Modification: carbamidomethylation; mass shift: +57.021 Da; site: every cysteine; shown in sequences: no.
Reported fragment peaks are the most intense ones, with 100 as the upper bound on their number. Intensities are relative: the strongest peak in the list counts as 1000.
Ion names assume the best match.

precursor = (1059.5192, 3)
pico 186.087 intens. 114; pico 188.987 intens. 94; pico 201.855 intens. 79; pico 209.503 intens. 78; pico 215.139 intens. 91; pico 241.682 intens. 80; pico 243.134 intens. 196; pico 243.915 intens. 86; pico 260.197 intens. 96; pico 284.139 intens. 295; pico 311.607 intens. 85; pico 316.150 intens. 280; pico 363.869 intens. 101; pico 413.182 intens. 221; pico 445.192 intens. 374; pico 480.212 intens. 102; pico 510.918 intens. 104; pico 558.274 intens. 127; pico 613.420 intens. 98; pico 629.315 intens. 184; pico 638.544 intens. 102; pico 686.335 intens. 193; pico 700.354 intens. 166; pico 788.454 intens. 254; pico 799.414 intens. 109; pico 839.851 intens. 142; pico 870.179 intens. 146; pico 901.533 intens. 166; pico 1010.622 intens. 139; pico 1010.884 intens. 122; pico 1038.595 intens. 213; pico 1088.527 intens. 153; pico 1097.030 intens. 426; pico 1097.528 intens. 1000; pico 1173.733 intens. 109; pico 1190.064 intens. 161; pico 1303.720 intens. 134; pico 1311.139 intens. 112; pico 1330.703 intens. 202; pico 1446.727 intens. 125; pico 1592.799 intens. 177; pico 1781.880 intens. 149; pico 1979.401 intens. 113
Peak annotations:
y2 +LK 260.20
y8 788.45
y9 +L 901.53
y10 +H 1038.60
y12 +YE 1330.70
y14 +FD 1592.80
y19 2+ 1097.03
b3 +SDL 316.15
b4 +E 445.19
b5 +I 558.27
b6 +A 629.32
b7 +A 700.35
b8 +V 799.41
y19-NH3 2+ 1088.53
int. PWE 413.18
y19 2+ isotope 1097.53
Interpretation: SDLEIAAVGQPWESTFDYEHLGTDLAALK [probable]
Modifications: none | Share of listed intensity explained: 55% | Protein match: NADH-ubiquinone oxidoreductase 78 kDa subunit, mitochondrial (CTHT_0005960, G0RYA1) | Location: 440-468 | Organism: Chaetomium thermophilum | Neutral mass: 3175.536 Da

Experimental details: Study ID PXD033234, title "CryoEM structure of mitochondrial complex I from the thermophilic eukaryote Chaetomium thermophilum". The sample was taken from Thermochaetoides thermophila. Experimental condition: material: purified mitochondrial complex I. Digestion: trypsin. Mass spectrometer Orbitrap Fusion Lumos, fragmentation HCD.